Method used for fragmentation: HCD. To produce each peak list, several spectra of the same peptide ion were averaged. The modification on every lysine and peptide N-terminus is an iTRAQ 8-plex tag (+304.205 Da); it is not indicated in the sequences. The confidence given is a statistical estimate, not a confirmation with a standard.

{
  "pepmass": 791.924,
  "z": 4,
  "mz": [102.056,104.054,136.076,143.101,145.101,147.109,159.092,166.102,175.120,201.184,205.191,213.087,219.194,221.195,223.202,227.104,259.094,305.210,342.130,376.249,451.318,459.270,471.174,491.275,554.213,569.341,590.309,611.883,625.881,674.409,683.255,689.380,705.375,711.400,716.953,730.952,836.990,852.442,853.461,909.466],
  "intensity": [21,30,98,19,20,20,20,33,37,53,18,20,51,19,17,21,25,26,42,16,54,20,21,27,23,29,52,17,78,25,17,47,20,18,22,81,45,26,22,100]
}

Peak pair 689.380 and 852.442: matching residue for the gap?
Observed difference: 163.062. Matching residue: tyrosine (Y). Residue mass: 163.063.

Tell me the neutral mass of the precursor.
The calculation (m/z − 1.00728) × 4 returns 3163.667 Da.

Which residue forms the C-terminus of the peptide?
R, arginine.

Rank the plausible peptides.
1) ADVDKLPIPDPEDELGYVMNAVR, probability 99%

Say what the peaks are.
m/z 175.12: y1
m/z 459.27: y4
m/z 590.31: y5
m/z 689.38: y6
m/z 852.44: y7
m/z 909.47: y8
m/z 376.25: b1
m/z 491.28: b2
m/z 705.38: b4
m/z 569.34: b5 2+
m/z 625.88: b6 2+
m/z 674.41: b7 2+
m/z 730.95: b8 2+
m/z 836.99: b10 2+
m/z 213.09: int. PD
m/z 227.10: int. PE
m/z 342.13: int. DPE
m/z 471.17: int. PEDE
m/z 554.21: int. PDPED
m/z 683.26: int. PDPEDE
m/z 102.06: imm. E
m/z 104.05: imm. M
m/z 136.08: imm. Y
m/z 305.21: whole tag

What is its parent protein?
Uroporphyrinogen decarboxylase (hemE, P29680), residues 107 to 129.

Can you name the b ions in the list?
b1, b2, b4, b5, b6, b7, b8 and b10.